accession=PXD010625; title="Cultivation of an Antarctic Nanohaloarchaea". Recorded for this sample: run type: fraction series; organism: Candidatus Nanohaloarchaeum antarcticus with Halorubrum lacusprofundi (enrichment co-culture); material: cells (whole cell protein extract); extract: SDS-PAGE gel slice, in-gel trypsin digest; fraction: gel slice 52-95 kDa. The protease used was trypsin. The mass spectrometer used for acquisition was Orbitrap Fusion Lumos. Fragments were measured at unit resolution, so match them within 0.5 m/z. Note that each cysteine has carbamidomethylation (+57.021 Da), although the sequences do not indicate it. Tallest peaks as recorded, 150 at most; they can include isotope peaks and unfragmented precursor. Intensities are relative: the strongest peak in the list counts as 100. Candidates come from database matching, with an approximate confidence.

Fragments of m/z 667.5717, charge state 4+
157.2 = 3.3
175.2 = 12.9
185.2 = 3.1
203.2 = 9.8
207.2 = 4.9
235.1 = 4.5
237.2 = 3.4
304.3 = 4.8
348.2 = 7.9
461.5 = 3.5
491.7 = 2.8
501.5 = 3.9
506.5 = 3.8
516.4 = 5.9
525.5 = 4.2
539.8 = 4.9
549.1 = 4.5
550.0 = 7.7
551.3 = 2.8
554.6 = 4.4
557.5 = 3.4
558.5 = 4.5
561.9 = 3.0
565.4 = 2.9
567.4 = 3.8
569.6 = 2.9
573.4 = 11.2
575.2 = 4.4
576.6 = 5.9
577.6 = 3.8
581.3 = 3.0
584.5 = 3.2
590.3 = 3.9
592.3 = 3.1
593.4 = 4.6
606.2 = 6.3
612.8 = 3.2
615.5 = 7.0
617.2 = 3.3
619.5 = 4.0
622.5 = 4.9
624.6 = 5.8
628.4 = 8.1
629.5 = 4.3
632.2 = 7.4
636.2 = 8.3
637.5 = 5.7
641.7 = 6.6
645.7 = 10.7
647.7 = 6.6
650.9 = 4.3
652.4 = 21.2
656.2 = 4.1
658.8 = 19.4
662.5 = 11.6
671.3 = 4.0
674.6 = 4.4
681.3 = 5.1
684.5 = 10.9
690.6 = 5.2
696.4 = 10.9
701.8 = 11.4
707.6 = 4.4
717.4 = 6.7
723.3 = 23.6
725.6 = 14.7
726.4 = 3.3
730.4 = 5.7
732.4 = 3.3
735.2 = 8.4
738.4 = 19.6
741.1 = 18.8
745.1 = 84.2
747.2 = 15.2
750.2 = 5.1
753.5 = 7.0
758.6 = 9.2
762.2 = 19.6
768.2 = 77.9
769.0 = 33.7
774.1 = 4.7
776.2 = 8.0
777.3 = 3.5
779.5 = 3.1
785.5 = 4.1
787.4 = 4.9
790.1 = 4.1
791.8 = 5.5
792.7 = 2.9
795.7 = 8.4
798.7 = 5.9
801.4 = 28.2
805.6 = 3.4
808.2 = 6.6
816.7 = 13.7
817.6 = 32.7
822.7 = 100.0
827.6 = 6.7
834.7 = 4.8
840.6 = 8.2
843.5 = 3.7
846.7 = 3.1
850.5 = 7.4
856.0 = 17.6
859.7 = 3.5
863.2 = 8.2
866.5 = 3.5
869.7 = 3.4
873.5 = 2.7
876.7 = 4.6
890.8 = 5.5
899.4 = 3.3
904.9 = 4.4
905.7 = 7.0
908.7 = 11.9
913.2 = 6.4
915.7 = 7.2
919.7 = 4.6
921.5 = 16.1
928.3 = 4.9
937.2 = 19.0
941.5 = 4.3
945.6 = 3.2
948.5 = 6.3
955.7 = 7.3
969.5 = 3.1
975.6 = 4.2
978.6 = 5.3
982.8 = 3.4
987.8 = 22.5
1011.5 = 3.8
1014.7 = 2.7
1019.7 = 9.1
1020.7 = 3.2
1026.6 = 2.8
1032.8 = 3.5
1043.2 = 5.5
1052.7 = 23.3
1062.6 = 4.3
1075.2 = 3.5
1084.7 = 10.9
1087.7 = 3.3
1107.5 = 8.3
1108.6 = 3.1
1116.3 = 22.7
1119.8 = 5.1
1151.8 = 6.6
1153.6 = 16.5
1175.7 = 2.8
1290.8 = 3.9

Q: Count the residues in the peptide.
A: Residues: 23.

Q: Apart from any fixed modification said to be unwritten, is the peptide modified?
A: Yes. Modification entry: oxidation on M12.

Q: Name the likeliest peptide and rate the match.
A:
* TTYAGAETGHQM(+15.99)LHTMYEQVVKR [0.98]

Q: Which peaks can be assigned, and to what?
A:
- 175.2: y_1
- 203.2: b_2
- 501.5: y_4
- 565.4: b_6
- 658.8: y_16^3
- 723.3: b_19^3
- 725.6: y_18^3
- 758.6: y_6
- 768.2: y_20^3
- 822.7: y_21^3
- 908.7: y_14^2
- 921.5: y_7
- 937.2: y_15^2
- 987.8: y_16^2
- 1052.7: y_8
- 1116.3: y_19^2
- 1153.6: y_9
- 1290.8: y_10

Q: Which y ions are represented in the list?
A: y1, y4, y6, y7, y8, y9, y10, y14, y15, y16, y18, y19, y20 and y21.